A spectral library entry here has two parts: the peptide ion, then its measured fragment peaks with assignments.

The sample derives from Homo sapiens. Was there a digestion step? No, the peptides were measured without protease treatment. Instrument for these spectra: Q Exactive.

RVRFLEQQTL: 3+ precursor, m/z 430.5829
132.1018	147 [y1],
185.0921	34,
233.1495	77 [y2],
333.1550	36,
360.1977	63,
361.0258	36,
456.2638	69 [b7-H2O++],
456.7600	74 [b7-NH3++],
557.3113	93,
672.4294	172 [b5],
719.0498	100,
773.4807	80 [a6],
783.4622	61 [b6-H2O],
784.4446	47 [b6-NH3],
801.4729	458 [b6],
818.4986	113,
866.4982	55,
901.5374	200 [a7],
912.5089	34 [b7-NH3],
929.5363	947 [b7],
946.5565	787,
1012.5718	55,
1029.5947	655 [a8],
1040.5659	101 [b8-NH3],
1057.5886	999 [b8],
1060.5659	63,
1086.6165	56,
1095.6064	112,
1097.6003	168,
1112.6312	78,
1114.6185	349,
1123.6050	112,
1124.5842	49,
1130.6417	568 [a9],
1140.6189	275 [b9-H2O],
1158.6385	245 [b9],
1208.6913	80,
1226.7039	99,
1254.6953	188,
1271.7235	51
Confidence: 99%